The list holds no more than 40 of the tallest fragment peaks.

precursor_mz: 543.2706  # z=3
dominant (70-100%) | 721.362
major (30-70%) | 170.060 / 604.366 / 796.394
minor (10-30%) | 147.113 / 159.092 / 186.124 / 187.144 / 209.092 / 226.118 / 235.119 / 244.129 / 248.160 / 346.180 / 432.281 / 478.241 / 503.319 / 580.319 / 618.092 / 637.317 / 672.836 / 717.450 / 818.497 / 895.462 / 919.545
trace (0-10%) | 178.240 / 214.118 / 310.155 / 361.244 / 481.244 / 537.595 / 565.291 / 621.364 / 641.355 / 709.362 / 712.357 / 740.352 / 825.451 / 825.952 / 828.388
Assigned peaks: y6 at 580.319, y7 at 709.362, y8 at 796.394, y9 at 895.462, y11++ at 565.291, y13++ at 637.317, y14++ at 672.836, y15++ at 721.362, y15+++ at 481.244, y7-H2O++ at 346.180, y15-H2O++ at 712.357, p-NH3+++ at 537.595, PH internal at 235.119, imm(W) at 159.092
Assignment: WPASGPHVSEGPPGPR
Estimated confidence: 0.99
Lower-ranked matches: n/a
Mods: none
Elemental formula: C73H106N22O21
Monoisotopic mass: 1626.7903 Da
Precursor mass error: -0.2 ppm
Matched intensity: 46%
Cleavages seen: 8 of 15
Organism: Homo sapiens
Measured neutral mass: 1626.790 Da
Order not fixed by the main ion series: S4-G5, P6-H7, G11-R16
Probable second peptide in the scan: DKPHVNVGTIGHVDHGKTTLTAAITK (5+, m/z 542.90): y1 at 147.113, b2 at 244.129, y2 at 248.160, y3 at 361.244, y4 at 432.281, b4 at 478.241, y5 at 503.319, y6 at 604.366, y7 at 717.450, y8 at 818.497, y9 at 919.545

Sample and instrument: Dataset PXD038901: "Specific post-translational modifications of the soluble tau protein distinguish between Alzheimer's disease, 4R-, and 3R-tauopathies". The sample was sourced from Homo sapiens. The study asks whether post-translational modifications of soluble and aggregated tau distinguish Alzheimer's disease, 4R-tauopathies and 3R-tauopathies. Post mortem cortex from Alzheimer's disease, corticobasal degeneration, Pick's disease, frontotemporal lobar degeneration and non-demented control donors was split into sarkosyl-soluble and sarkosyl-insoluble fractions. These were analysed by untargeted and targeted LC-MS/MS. Sarkosyl fractionation of cortex; soluble tau immunoprecipitated (HJ8.7), insoluble pellet urea-solubilised; trypsin digestion; nanoLC C18, Orbitrap Fusion Lumos, DDA HCD for PTMs and SureQuant PRM with AQUA peptides for isoforms. Proteolysis was carried out with trypsin. Tandem mass spectra were obtained on Orbitrap Fusion Lumos by means of HCD fragmentation.